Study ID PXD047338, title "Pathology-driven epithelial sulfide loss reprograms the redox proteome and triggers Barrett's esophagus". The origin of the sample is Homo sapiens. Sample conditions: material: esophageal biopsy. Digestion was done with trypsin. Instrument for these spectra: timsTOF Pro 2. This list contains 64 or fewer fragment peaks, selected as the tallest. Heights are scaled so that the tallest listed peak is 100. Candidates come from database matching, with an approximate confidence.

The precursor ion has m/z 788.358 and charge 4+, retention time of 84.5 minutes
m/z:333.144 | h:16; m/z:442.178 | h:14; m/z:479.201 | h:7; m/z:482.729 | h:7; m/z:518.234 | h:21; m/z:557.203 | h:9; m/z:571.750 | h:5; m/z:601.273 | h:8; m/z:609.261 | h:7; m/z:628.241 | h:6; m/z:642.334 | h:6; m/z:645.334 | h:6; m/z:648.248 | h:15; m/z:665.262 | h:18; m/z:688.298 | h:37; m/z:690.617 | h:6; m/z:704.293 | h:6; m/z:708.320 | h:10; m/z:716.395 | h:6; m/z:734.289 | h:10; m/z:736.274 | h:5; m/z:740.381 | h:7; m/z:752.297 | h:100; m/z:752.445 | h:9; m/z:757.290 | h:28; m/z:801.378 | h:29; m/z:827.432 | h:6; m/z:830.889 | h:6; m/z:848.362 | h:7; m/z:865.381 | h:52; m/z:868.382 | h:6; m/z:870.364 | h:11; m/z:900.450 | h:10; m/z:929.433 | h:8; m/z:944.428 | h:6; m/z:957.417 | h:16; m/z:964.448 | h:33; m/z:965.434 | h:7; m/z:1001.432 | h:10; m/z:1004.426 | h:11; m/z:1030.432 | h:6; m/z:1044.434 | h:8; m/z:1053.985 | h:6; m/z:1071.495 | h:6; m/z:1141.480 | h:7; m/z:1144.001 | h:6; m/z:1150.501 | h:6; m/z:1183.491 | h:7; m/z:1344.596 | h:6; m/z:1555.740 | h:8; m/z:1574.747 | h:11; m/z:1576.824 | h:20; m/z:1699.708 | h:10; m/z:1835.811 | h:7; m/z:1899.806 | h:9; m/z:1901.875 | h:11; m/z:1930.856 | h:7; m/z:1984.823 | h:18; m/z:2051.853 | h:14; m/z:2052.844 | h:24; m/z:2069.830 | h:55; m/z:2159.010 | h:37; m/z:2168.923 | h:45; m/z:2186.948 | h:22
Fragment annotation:
518.234: y4
665.262: y5
752.297: y6
865.381: y7
964.448: y8
482.729: y8++
1044.434: b18++
2186.948: b19
688.298: y6-CH4SO
734.289: y6-H2O
801.378: y7-CH4SO
848.362: y7-NH3
900.450: y8-CH4SO
1901.875: y17-NH3
2168.923: b19-H2O
Leading candidate: MFFDAELSQM(+31.99)QTHVSDTSVVLSM(+15.99)DNNR
Confidence: doubtful, 30%
Lower-ranked matches: M(+31.99)FFDAELSQMQTHVSDTSVVLSM(+15.99)DNNR (doubtful, 5%)
The doubt is over which residue is modified.